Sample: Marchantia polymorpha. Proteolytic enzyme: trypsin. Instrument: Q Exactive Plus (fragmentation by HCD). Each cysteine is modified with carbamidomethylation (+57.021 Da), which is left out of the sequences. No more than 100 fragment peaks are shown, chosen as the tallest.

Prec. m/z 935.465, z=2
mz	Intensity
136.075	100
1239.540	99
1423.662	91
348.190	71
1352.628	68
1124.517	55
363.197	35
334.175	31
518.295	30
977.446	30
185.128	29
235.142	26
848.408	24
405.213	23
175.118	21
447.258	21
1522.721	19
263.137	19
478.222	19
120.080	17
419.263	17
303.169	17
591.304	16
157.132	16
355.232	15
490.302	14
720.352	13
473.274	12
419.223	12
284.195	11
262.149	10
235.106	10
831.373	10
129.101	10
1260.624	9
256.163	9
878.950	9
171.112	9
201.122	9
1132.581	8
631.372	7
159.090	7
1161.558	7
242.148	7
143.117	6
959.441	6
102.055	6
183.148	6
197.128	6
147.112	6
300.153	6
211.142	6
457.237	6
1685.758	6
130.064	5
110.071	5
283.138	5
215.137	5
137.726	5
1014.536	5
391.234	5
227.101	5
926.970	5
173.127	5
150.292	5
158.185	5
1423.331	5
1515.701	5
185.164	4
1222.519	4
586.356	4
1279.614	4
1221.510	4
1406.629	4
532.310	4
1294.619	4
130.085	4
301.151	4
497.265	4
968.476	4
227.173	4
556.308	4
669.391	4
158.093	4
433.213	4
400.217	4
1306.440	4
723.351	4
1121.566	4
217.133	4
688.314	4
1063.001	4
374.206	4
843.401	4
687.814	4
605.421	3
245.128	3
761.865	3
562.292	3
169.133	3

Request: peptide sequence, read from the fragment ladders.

The uncharged mass of the precursor at m/z 935.465 (2+) is 1868.915 Da.

The y-ion series, read from the C-terminus, with a start of 19.018 (water plus a proton):
y1 175.118: +156.100 = R
y2 262.149: +87.031 = S
y3 363.197: +101.048 = T
y4 478.222: +115.025 = D
y5 591.304: +113.082 = L/I
y6 720.352: +129.048 = E
y7 848.408: +128.056 = Q
y8 977.446: +129.038 = E
y9 1124.517: +147.071 = F
y10 1239.540: +115.023 = D
y11 1352.628: +113.088 = L/I
y12 1423.662: +71.034 = A
y13 1522.721: +99.059 = V
Remaining mass between the last y ion and MH+: 347.20 = residues left unassigned

The b series is read from the N-terminus and starts from a proton (1.007):
b2 185.128: +184.121 = a gap consistent with A + L/I
b3 348.190: +163.062 = Y
b4 447.258: +99.068 = V
b5 518.295: +71.037 = A
b6 631.372: +113.077 = L/I
b ion 1279.614: +648.242 = residues left unassigned

These steps get as far as [184.121 Da]YVALDFEQELDTSR, leaving the gaps open. Each L may be isoleucine.

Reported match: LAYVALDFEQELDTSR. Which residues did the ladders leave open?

Gap 184.121 -> LA (184.121)
Peptide mass: 1868.916 Da (calculated).

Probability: 99%
Ions assigned:
m/z 102.055: imm. E
m/z 120.080: imm. F
m/z 136.075: imm. Y
m/z 143.117: internal VA-CO
m/z 157.132: a2
m/z 158.093: y1-NH3
m/z 171.112: internal VA
m/z 175.118: y1
m/z 185.128: b2
m/z 235.106: internal AY
m/z 235.142: internal YV-CO
m/z 262.149: y2
m/z 263.137: internal YV
m/z 284.195: internal VAL
m/z 300.153: internal ALD
m/z 334.175: internal AYV
m/z 348.190: b3
m/z 363.197: y3
m/z 405.213: internal AYVA
m/z 419.263: a4
m/z 447.258: b4
m/z 478.222: y4
m/z 490.302: a5
m/z 518.295: b5
m/z 591.304: y5
m/z 631.372: b6
m/z 720.352: y6
m/z 761.865: y13++
m/z 831.373: y7-NH3
m/z 843.401: y14++
m/z 848.408: y7
m/z 959.441: y8-H2O
m/z 977.446: y8
m/z 1124.517: y9
m/z 1222.519: y10-NH3
m/z 1239.540: y10
m/z 1279.614: b11
m/z 1352.628: y11
m/z 1406.629: y12-NH3
m/z 1423.662: y12
m/z 1522.721: y13